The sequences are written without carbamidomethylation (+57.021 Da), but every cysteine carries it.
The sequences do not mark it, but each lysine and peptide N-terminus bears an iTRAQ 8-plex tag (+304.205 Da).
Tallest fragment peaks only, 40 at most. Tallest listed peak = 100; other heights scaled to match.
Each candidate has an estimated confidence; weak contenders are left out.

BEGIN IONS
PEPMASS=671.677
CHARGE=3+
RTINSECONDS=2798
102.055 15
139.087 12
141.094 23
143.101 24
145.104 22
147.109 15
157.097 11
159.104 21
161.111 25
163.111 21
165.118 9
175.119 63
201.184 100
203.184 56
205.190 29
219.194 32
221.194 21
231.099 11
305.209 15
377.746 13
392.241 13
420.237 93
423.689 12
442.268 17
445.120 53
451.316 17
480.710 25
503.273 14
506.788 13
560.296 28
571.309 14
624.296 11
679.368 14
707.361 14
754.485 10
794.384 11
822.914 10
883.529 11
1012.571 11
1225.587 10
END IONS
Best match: DM[Oxidation]GFTEEEFKR (firm, 99%)
Modifications: oxidation on M2
Molecular formula: C74[13C]14H137N21[15N]2O28S
Share of listed intensity explained: 38%
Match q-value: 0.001
Protein: Adenosine deaminase (Ada, Q920P6)
Order taken from the database: M2-G3, F4-T5, F9-K10
Peak assignments: {"y1": 175.119, "y3": 754.485, "y3(2+)": 377.746, "y4": 883.529, "y4(2+)": 442.268, "y5": 1012.571, "y5(2+)": 506.788, "y6(2+)": 571.309, "b1": 420.237, "b3": 624.296, "b2-64": 503.273, "b3-64": 560.296, "b4-64": 707.361, "a1": 392.241, "E immonium": 102.055, "intact tag": 305.209}

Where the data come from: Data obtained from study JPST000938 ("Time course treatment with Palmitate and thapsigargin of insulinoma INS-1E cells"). The sample was obtained from Rattus rattus. Sample conditions: material: INS-1E insulinoma cells; strain: INS-1E. The protein sample was treated with trypsin for digestion. MS instrument: LTQ Orbitrap Velos | fragmentation: HCD.